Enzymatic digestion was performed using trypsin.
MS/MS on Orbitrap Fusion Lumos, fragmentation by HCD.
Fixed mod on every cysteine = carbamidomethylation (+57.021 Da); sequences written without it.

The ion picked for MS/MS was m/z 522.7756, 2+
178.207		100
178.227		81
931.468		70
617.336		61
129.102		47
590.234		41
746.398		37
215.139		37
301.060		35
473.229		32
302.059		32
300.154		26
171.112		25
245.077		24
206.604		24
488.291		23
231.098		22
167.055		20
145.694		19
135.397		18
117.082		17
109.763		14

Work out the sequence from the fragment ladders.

The neutral mass calculated from the precursor m/z 522.7756 and charge 2+ is 1043.537 Da.

y ladder as read from the C-terminus, with water plus a proton (19.018) as the base:
y? 488.291: +469.273 = a stretch that the mass alone does not identify
y? 617.336: +129.045 = E
y? 931.468: +314.132 = perhaps Q + W (order unknown)
Whole peptide (MH+) minus the last y ion: 113.08 = L/I

The b series goes from the N-terminus, and its starting value is a proton (1.007):
b2 171.112: +170.105 = perhaps A + V, or G + L/I (order unknown)
b3 300.154: +129.042 = E

Given the precursor mass, the b ion at 171.112 and the y ion at 931.468 break bonds that are 57.03 apart: G
Given the precursor mass, the b ion at 300.154 and the y ion at 617.336 break bonds that are 128.06 apart: Q

Sequence with mass gaps: LGEQE[469.273]. L is written for L/I.

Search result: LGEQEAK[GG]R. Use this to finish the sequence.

469.273 Da is AK[GG]R, whose residues add up to 469.276.
Its calculated mass is 1043.536 Da, and the precursor gives 1043.537.

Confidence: 99%
Fragment matches: 488.291 -> y3; 617.336 -> y4; 931.468 -> y7; 171.112 -> b2; 300.154 -> b3